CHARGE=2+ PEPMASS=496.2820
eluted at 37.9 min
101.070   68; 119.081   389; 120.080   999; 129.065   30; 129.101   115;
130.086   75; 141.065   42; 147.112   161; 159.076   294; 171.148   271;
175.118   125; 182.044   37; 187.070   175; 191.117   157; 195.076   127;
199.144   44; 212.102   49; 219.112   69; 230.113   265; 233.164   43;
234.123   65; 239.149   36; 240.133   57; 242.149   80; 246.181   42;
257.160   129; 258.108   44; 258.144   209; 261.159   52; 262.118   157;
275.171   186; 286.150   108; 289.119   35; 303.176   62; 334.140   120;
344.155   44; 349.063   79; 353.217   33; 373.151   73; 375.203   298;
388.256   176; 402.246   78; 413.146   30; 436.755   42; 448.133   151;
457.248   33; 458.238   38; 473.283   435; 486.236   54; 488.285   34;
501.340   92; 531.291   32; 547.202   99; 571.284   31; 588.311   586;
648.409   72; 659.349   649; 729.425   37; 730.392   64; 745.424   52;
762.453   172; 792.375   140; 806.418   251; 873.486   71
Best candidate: TQNFLIQK, very strong, 99%
Modified residues: none; Bonds covered: 6 of 7; Protein match: B-cell lymphoma/leukemia 10 (BCL10, O95999); Taxon: Homo sapiens
Fragment matches:
mz,ion
101.070,imm. Q
120.080,imm. F
129.101,y1-H2O
130.086,y1-NH3
147.112,y1
212.102,b2-H2O
230.113,b2
257.160,y2-H2O
258.144,y2-NH3
275.171,y2
344.155,b3
375.203,int NFL
388.256,y3
488.285,int NFLI
501.340,y4
648.409,y5
745.424,y6-NH3
762.453,y6
873.486,y7-NH3

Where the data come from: The sample was sourced from Homo sapiens. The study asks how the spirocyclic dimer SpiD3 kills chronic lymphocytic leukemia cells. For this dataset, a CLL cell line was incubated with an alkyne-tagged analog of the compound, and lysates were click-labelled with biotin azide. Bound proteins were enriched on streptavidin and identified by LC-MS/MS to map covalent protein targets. Conditions of this sample: strain: OSU-CLL; material: cells; treatment: alkyne-tagged analog 19; time: 2 h; extract: click-chemistry biotin azide streptavidin pull-down, tryptic digest. Digestion was done with trypsin. The mass spectrometer used was Orbitrap Fusion Lumos, with HCD as the fragmentation method.